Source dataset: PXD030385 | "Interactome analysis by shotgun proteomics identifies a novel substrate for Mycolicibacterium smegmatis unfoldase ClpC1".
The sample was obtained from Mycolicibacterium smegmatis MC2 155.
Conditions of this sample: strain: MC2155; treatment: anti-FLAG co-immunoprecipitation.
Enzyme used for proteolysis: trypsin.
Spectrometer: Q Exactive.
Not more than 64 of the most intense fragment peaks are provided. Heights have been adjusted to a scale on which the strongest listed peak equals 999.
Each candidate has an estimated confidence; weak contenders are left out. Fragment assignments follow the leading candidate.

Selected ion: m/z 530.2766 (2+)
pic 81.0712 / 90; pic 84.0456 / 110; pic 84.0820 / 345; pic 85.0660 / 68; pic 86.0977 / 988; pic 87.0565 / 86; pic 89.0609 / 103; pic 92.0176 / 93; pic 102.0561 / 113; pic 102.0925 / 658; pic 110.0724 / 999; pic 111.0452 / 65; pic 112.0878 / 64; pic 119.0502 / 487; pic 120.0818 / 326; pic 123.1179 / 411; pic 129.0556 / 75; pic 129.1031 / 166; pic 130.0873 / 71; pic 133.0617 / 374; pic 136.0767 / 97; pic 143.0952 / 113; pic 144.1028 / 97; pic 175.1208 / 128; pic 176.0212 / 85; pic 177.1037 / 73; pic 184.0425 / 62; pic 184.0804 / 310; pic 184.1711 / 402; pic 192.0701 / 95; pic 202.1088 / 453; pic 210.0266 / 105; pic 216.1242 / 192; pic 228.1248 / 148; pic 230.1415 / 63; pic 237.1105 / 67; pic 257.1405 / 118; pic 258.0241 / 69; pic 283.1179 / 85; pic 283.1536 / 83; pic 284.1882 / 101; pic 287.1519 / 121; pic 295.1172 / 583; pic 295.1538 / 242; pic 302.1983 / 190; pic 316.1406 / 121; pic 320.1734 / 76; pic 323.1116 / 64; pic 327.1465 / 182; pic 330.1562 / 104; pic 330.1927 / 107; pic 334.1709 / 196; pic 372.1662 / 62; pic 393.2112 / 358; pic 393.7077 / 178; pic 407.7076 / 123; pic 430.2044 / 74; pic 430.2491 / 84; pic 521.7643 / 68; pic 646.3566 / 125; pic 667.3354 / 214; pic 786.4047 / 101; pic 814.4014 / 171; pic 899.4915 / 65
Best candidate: no confident match
Measured neutral mass: 1058.539 Da